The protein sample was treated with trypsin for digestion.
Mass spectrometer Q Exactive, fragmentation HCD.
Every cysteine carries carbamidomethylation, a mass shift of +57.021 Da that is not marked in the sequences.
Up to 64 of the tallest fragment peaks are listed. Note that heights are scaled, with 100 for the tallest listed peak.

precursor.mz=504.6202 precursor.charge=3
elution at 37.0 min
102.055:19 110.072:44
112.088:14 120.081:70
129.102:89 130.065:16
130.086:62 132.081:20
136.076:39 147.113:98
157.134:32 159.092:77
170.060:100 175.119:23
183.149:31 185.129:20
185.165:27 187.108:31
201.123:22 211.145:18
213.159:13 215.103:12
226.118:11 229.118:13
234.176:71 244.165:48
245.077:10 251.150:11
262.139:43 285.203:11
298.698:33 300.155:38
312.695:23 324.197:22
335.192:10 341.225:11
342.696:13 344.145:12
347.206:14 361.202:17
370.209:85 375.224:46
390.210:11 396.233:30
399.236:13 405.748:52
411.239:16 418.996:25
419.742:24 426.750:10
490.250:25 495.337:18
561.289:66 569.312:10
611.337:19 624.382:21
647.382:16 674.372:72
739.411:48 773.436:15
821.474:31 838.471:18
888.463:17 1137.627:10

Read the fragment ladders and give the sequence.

The precursor is at m/z 504.6202, its charge is 3+, and its neutral mass is 1510.839 Da.

We read the y series from the C-terminus, starting from water plus a proton (19.018):
y1 147.113: +128.095 = K
y2 262.139: +115.026 = D
y3 375.224: +113.085 = L/I
y4 490.250: +115.026 = D
y5 561.289: +71.039 = A
y6 674.372: +113.083 = L/I
y7 773.436: +99.064 = V
y8 888.463: +115.027 = D
From: last y ion; to: whole peptide (MH+); difference: 623.38 = a gap, left open

The b ions, taken from the N-terminus, build up from a proton (1.007):
b2 285.203: +284.196 = a mass that would fit K + R
b4 495.337: +210.134 = a mass that would fit L/I + P
b5 624.382: +129.045 = E
b6 739.411: +115.029 = D
b7 838.471: +99.060 = V
b? 1137.627: +299.156 = a mass that would fit L/I + W
Beyond the last b ion, up to the whole peptide (MH+, less water): 356.21 = a gap, left open

These singly charged ions give only part of the sequence: {284.196}{210.134}EDVLADLDK. L = Leu or Ile.

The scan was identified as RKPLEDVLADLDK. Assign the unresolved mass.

Gap 284.196 -> RK (284.196)
Gap 210.134 -> PL (210.137)
Its calculated mass is 1510.836 Da, and the precursor gives 1510.839.

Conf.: high, 99%
Fragment assignments: 102.055 (E immonium), 112.088 (R-NH3 immonium), 129.102 (y1-H2O), 130.086 (y1-NH3), 147.113 (y1), 262.139 (y2), 285.203 (b2), 300.155 (int LAD), 312.695 (b5 2+), 344.145 (int EDV), 361.202 (b6-H2O 2+), 370.209 (b6 2+), 375.224 (y3), 419.742 (b7 2+), 490.250 (y4), 495.337 (b4), 561.289 (y5), 569.312 (b10 2+), 624.382 (b5), 674.372 (y6), 739.411 (b6), 773.436 (y7), 838.471 (b7), 888.463 (y8), 1137.627 (b10)